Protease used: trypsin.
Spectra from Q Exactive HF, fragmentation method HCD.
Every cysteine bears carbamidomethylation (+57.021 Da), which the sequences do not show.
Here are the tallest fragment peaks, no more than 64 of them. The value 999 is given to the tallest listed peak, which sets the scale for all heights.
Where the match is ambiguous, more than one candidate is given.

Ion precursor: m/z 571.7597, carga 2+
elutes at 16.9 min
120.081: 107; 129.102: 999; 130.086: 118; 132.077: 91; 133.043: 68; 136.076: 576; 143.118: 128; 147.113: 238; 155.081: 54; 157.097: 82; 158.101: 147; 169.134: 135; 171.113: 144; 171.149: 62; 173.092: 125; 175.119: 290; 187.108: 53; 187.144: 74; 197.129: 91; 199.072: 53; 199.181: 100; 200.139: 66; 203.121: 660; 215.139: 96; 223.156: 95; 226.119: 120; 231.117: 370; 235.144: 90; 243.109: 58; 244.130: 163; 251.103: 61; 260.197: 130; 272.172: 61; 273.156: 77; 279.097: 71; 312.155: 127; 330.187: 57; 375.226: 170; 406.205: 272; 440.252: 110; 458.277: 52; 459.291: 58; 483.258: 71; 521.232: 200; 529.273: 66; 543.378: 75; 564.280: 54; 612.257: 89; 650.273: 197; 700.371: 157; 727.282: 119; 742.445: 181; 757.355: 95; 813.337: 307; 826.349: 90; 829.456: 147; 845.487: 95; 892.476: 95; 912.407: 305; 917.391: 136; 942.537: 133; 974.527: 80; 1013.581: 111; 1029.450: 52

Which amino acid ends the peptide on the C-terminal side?
R, arginine.

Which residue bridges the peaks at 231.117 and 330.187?
The step is 99.070; valine (V) has residue mass 99.068 and matches it.

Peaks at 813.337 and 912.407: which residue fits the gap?
The observed gap, 99.070, agrees with the residue mass of valine (V), 99.068.

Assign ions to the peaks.
y1 +R at 175.119, y4 +GSS at 406.205, y5 +N[Deamidated] at 521.232, y6 +E at 650.273, y7 +Y at 813.337, y8 +V at 912.407, b2 +MV at 231.117, b3 +V at 330.187, a2 at 203.121, imm. Y at 136.076

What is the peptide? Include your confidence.
MVVYEN[Deamidated]GSSR
Estimated confidence: confident

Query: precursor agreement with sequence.
theoretical_mz=571.7610; error=-2.2 ppm.